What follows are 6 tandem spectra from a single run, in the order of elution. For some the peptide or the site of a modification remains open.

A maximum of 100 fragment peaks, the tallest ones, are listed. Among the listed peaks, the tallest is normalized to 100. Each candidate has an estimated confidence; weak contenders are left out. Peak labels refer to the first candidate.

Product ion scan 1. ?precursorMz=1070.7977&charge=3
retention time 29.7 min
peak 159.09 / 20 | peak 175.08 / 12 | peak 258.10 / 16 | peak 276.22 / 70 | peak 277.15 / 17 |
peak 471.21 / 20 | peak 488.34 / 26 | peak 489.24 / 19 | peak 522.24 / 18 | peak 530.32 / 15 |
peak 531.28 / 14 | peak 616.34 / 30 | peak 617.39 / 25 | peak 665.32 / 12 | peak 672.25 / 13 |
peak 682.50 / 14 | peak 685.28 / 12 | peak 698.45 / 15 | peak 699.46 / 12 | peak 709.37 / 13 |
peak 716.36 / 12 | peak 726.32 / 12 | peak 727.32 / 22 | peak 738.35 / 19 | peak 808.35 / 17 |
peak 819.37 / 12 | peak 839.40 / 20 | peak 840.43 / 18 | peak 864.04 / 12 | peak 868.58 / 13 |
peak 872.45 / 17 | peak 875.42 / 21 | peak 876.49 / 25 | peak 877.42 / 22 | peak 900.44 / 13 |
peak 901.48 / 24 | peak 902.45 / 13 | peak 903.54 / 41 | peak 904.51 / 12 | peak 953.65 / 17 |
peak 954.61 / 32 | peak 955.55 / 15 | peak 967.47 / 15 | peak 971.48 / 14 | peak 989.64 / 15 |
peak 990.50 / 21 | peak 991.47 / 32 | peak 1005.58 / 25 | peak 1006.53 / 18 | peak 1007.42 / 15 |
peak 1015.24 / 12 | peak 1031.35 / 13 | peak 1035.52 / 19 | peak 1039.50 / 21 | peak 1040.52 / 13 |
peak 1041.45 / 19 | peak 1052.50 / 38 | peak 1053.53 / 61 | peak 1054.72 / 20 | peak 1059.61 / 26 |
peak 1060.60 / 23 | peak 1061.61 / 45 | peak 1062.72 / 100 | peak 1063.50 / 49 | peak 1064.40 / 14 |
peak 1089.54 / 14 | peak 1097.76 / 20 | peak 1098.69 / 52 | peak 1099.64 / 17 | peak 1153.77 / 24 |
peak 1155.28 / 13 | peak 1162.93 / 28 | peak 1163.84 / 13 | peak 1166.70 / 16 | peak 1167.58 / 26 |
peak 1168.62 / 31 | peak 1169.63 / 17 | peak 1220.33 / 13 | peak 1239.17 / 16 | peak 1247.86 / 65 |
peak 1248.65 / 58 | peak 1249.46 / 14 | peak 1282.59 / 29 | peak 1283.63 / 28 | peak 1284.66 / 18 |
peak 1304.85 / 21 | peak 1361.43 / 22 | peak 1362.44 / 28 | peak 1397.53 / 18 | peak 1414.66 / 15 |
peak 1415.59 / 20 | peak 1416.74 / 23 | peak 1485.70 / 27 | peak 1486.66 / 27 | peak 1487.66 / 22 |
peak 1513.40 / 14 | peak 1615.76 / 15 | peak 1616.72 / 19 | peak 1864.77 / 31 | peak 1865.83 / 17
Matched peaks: 1062.72 [y18²⁺], 276.22 [y2], 1247.86 [y22²⁺], 1098.69 [y19²⁺], 1282.59 [y11], 1162.93 [y20²⁺], 1283.63 [y11+i], 1167.58 [y10], 1304.85 [y23²⁺], 159.09 [a2], 471.21 [b5-H2O], 839.40 [y7], 738.35 [y6], 1397.53 [y12], 522.24 [y4], 1166.70 [b12-NH3], 967.47 [y8], 698.45 [b7-H2O], 868.58 [b9-H2O], 716.36 [b7]
Possible identities:
1. SVSSQNLGLEAPEEDQ[Deamidated]KDDAEQTSEMDEK | 85%
Mass error: +1.1 ppm
Order taken from the database: S1-N6, G8-L9, P12-K17, A20-E21, S24-E25, M26-D27, E28-K29

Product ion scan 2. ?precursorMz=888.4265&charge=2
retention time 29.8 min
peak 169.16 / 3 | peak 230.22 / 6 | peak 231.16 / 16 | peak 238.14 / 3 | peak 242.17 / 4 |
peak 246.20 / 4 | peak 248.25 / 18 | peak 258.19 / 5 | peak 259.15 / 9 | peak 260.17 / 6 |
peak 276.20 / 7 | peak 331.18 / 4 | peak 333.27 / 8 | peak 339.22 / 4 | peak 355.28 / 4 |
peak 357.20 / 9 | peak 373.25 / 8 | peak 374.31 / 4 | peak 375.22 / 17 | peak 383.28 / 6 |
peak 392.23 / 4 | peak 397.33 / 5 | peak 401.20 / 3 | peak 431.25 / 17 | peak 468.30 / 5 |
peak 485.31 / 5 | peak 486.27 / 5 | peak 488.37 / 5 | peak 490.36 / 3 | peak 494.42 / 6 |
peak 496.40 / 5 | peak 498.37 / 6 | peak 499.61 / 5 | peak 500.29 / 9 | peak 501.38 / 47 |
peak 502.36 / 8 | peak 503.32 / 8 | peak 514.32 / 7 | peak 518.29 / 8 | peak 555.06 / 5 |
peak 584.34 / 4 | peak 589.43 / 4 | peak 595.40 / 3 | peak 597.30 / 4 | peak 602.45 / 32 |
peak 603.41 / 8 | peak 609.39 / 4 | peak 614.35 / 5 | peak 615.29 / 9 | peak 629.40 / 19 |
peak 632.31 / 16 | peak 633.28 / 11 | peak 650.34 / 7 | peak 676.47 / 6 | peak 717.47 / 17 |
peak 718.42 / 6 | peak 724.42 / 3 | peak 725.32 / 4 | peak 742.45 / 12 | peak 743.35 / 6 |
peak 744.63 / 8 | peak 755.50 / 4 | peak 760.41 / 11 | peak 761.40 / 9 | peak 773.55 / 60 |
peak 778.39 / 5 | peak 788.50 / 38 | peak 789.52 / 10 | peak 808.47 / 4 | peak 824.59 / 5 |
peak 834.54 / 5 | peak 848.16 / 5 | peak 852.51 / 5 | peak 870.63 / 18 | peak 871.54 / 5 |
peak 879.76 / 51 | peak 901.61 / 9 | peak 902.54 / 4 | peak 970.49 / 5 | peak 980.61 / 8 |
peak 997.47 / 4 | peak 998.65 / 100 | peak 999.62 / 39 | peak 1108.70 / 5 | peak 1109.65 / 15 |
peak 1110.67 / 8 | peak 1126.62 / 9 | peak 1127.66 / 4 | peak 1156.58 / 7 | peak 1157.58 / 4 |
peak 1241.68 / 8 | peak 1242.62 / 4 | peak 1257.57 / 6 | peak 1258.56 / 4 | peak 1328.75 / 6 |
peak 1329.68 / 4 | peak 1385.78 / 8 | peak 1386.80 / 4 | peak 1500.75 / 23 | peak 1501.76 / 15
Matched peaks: 998.65 [y10], 879.76 [p-H2O²⁺], 501.38 [y5], 999.62 [y10+i], 788.50 [y8], 602.45 [y6], 1500.75 [y15], 248.25 [a2], 717.47 [y7], 431.25 [b4-NH3], 632.31 [b6-H2O], 1109.65 [y11-NH3], 1501.76 [y15+i], 760.41 [b7-H2O], 789.52 [y8+i], 901.61 [y9], 259.15 [b2-NH3], 1126.62 [y11], 1110.67 [y11-NH3+i], 333.27 [y3], 373.25 [b3-H2O], 518.29 [b5-NH3], 1241.68 [y12], 502.36 [y5+i], 1385.78 [y14], 980.61 [y10-H2O], 603.41 [y6+i], 1156.58 [b11-H2O], 650.34 [b6], 276.20 [b2], 1257.57 [b12-H2O], 1328.75 [y13], 718.42 [y7+i], 258.19 [b2-H2O], 824.59 [y16²⁺], 970.49 [b9-H2O], 1108.70 [y11-H2O], 778.39 [b7], 246.20 [y2], 1386.80 [y14+i], 584.34 [y6-H2O], 1329.68 [y13+i], 902.54 [y9+i], 1127.66 [y11+i], 1242.62 [y12+i]
Possible identities:
1. QFN[Deamidated]GSDQPIADTPASVK | 98%
Mass error: +0.6 ppm
Order taken from the database: P13-A14, V16-K17

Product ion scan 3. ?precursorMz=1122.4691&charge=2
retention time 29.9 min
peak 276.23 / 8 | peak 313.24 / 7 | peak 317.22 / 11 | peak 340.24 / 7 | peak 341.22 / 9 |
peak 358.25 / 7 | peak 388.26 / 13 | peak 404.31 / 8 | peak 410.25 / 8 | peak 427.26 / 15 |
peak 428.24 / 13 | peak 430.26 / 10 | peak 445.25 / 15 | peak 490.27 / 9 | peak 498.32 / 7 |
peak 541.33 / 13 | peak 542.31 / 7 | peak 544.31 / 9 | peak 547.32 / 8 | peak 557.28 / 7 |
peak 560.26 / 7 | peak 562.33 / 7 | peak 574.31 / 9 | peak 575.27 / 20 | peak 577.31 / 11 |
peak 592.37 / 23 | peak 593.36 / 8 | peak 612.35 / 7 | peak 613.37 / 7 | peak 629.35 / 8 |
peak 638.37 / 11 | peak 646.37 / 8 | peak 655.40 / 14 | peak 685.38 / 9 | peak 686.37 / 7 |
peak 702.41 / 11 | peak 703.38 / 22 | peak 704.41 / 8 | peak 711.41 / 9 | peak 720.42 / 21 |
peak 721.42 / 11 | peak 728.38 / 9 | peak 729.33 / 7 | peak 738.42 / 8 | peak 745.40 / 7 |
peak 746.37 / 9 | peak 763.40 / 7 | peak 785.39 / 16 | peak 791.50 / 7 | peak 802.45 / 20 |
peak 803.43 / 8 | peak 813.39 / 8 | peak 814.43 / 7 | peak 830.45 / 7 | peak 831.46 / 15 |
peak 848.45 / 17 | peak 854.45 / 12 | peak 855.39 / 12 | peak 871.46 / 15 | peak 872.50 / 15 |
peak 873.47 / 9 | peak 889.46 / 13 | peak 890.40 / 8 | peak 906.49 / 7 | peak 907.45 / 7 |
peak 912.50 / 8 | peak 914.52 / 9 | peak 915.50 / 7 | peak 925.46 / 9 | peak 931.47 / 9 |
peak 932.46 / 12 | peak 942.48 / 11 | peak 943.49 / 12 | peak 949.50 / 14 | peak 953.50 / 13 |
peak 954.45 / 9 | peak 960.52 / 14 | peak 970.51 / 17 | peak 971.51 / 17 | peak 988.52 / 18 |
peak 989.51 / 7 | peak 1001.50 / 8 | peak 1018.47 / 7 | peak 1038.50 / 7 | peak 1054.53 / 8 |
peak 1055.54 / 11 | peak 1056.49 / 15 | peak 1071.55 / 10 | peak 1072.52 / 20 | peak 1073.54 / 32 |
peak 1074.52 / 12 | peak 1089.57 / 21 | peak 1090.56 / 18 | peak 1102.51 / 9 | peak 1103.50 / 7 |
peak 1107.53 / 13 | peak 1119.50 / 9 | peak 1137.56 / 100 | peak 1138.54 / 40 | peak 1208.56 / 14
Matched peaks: 1137.56 [y10], 1138.54 [y10+i], 592.37 [b6], 703.38 [b7-NH3], 720.42 [b7], 1089.57 [b11-H2O], 575.27 [b6-NH3], 848.45 [b8], 445.25 [b5], 831.46 [b8-NH3], 427.26 [b5-H2O], 949.50 [b9], 1208.56 [y11], 388.26 [b4], 1107.53 [b11], 932.46 [b9-NH3], 317.22 [b3], 702.41 [b7-H2O], 721.42 [b7+i], 574.31 [b6-H2O], 1119.50 [y10-H2O], 711.41 [y6], 931.47 [b9-H2O], 912.50 [y8], 593.36 [b6+i], 704.41 [b7-NH3+i], 1018.47 [b10-H2O], 830.45 [b8-H2O]
Possible identities:
1. DSNAGFQQTSAPQSNNNM[Oxidation]SVM | 95%
Mass error: +0.8 ppm
Order taken from the database: D1-N3, P12-Q13, S14-N15, N16-M21

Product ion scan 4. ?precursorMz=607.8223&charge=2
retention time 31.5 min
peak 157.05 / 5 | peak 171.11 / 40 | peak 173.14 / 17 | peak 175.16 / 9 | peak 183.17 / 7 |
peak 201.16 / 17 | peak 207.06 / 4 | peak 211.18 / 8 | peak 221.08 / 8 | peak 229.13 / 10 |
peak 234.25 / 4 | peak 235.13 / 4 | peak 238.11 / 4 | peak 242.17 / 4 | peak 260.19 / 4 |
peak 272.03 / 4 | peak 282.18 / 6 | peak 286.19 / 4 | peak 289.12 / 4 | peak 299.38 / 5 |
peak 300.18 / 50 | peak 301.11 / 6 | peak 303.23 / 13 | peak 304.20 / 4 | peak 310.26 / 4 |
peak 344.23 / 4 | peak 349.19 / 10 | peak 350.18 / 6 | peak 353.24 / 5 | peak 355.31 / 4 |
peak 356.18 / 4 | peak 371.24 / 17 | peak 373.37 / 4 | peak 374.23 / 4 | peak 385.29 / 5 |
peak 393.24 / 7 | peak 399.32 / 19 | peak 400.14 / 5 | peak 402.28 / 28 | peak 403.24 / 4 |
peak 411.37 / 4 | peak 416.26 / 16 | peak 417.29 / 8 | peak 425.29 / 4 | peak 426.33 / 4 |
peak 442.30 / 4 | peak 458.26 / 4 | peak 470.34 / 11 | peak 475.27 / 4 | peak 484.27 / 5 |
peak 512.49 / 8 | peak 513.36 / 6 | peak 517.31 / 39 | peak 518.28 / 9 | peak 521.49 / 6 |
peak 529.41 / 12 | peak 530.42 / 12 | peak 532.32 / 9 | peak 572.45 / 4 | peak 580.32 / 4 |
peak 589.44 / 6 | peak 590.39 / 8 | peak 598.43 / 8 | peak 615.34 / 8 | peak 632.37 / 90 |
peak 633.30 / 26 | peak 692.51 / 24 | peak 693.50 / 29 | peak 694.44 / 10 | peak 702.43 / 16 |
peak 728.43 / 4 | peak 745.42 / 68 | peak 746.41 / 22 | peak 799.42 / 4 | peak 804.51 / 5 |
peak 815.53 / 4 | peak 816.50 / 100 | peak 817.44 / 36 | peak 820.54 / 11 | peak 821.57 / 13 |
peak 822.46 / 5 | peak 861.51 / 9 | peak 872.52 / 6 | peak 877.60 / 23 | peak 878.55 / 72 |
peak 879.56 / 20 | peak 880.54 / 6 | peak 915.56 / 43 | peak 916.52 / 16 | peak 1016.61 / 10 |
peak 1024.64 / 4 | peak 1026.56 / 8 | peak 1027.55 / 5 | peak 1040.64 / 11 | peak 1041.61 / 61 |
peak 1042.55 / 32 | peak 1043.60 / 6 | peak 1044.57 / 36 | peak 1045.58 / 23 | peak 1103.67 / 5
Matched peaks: 816.50 [y7], 632.37 [y5], 745.42 [y6], 300.18 [b3], 915.56 [y8], 171.11 [b2], 517.31 [y4], 817.44 [y7+i], 1044.57 [y9], 402.28 [y3], 633.30 [y5+i], 1045.58 [y9+i], 746.41 [y6+i], 399.32 [b4], 371.24 [a4], 916.52 [y8+i], 1040.64 [b10], 470.34 [b5], 518.28 [y4+i], 175.16 [y1], 615.34 [y5-NH3], 1026.56 [y9-H2O], 282.18 [b3-H2O], 400.14 [b4+i], 385.29 [y3-NH3], 403.24 [y3+i], 442.30 [a5], 289.12 [y2], 799.42 [y7-NH3], 728.43 [y6-NH3], 458.26 [y8²⁺]
Possible identities:
1. AVEVALN[Deamidated]DLNR | 95%
Mass error: -0.2 ppm
Order taken from the database: A1-V2

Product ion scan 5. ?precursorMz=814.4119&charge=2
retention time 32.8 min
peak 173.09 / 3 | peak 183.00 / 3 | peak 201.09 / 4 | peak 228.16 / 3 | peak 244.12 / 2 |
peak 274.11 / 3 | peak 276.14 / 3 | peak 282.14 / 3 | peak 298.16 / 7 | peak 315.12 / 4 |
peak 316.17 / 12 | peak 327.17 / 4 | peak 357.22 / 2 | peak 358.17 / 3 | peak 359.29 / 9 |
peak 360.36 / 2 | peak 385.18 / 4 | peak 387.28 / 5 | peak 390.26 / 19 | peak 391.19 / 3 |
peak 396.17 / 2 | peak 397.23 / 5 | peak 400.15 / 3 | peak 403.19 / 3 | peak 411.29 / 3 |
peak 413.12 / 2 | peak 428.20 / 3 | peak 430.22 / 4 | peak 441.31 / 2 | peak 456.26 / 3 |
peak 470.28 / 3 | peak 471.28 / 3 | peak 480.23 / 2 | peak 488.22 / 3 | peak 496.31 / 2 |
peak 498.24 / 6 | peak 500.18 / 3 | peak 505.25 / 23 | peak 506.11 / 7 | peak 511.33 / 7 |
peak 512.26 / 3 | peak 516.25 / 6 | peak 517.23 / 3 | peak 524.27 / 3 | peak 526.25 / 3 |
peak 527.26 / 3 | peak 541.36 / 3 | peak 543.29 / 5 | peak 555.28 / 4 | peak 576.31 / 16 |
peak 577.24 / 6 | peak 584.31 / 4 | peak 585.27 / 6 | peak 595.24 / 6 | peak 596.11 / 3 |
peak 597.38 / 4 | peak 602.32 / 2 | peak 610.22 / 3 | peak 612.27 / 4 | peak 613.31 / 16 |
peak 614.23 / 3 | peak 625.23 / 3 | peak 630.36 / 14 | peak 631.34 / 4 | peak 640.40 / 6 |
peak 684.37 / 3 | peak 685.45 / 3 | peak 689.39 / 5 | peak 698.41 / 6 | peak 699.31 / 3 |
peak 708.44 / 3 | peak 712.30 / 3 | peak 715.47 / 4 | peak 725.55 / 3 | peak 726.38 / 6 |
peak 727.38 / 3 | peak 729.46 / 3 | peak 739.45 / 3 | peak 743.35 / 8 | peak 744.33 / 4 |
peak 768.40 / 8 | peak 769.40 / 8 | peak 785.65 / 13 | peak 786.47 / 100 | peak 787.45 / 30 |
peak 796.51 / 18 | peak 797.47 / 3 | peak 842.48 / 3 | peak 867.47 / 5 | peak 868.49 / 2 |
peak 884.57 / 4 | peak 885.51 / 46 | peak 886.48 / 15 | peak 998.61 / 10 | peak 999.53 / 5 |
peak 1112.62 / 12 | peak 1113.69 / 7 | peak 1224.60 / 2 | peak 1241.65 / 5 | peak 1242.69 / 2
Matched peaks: 786.47 [y7], 885.51 [y8], 787.45 [y7+i], 505.25 [y4], 390.26 [y3], 613.31 [b6-NH3], 576.31 [y5], 886.48 [y8+i], 630.36 [b6], 1112.62 [y10], 316.17 [b3], 998.61 [y9], 359.29 [a4], 743.35 [b7], 768.40 [y7-H2O], 298.16 [b3-H2O], 506.11 [y4+i], 1113.69 [y10+i], 516.25 [b5], 726.38 [b7-NH3], 498.24 [b5-H2O], 577.24 [y5+i], 689.39 [y6], 1241.65 [y11], 387.28 [b4], 999.53 [y9+i], 867.47 [y8-H2O], 631.34 [b6+i], 201.09 [b2], 744.33 [b7+i], 612.27 [b6-H2O], 614.23 [b6-NH3+i], 842.48 [b8], 391.19 [y3+i], 276.14 [y2], 173.09 [a2], 727.38 [b7-NH3+i], 1242.69 [y11+i], 602.32 [a6]
Possible identities:
1. LSDAENIVPLAN[Deamidated]NEK | 75%
2. LSDAENIVPLANN[Deamidated]EK | 20%
Positional isomers that this scan does not fully resolve.

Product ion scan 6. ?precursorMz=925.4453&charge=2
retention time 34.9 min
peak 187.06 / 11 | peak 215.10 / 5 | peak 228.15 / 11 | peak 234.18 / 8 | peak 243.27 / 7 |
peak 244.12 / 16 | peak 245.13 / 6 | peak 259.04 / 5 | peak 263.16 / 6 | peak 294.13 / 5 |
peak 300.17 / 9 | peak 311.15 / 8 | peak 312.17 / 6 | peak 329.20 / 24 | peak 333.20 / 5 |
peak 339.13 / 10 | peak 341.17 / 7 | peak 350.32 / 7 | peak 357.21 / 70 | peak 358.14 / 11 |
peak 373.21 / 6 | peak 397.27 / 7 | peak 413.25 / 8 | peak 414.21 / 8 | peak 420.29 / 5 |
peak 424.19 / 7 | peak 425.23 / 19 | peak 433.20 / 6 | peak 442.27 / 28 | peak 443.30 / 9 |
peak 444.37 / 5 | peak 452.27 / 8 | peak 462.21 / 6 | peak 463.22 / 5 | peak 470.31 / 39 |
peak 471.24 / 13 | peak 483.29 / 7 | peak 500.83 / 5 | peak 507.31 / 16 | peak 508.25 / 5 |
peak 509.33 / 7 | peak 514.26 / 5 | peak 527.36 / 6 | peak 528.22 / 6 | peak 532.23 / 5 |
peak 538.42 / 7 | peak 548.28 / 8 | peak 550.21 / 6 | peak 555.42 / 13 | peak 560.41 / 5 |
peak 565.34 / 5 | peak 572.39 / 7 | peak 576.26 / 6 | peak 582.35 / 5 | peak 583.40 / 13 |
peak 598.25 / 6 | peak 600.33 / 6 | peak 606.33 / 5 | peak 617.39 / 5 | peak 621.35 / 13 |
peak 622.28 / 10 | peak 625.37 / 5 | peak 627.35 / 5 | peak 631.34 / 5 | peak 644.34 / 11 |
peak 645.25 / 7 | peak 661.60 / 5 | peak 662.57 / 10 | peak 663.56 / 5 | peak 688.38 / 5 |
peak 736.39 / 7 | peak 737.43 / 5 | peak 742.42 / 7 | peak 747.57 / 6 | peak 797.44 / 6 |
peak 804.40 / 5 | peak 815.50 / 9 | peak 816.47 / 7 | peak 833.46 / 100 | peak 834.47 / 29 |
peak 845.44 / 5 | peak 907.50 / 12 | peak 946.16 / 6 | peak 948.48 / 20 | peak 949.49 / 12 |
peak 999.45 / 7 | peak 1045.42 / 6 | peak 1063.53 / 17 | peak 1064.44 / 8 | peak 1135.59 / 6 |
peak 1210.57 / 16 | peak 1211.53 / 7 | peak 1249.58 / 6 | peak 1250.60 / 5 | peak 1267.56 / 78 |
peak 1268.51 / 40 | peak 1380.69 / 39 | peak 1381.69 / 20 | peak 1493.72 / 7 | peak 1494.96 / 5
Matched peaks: 833.46 [y8], 1267.56 [y12], 357.21 [b4], 1268.51 [y12+i], 1380.69 [y13], 470.31 [b5], 834.47 [y8+i], 442.27 [a5], 329.20 [a4], 1381.69 [y13+i], 948.48 [y9], 1063.53 [y10], 507.31 [y5], 1210.57 [y11], 621.35 [y6], 555.42 [a6], 471.24 [b5+i], 583.40 [b6], 949.49 [y9+i], 358.14 [b4+i], 228.15 [b3], 339.13 [b4-H2O], 815.50 [y8-H2O], 1064.44 [y10+i], 234.18 [y2], 452.27 [b5-H2O], 1493.72 [y14], 736.39 [y7], 999.45 [b10-H2O], 1249.58 [y12-H2O], 1045.42 [y10-H2O], 420.29 [y4], 565.34 [b6-H2O], 508.25 [y5+i], 532.23 [y10²⁺], 333.20 [y3]
Possible identities:
1. LGGEIIGFDDPN[Deamidated]NSSVSK | 80%
2. LGGEIIGFDDPNN[Deamidated]SSVSK | 15%
Positional isomers that this scan does not fully resolve.

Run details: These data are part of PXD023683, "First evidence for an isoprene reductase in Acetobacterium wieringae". Sample details: organism: enrichment culture (Acetobacterium wieringae and Comamonas sp.); material: cells; medium: H2/bicarbonate minimal medium; treatment: isoprene; time: 10 days. Digestion protease: trypsin. Precursors were fragmented using HCD; instrument: Orbitrap Fusion Lumos. Fragments were measured at unit resolution, so match them within 0.5 m/z.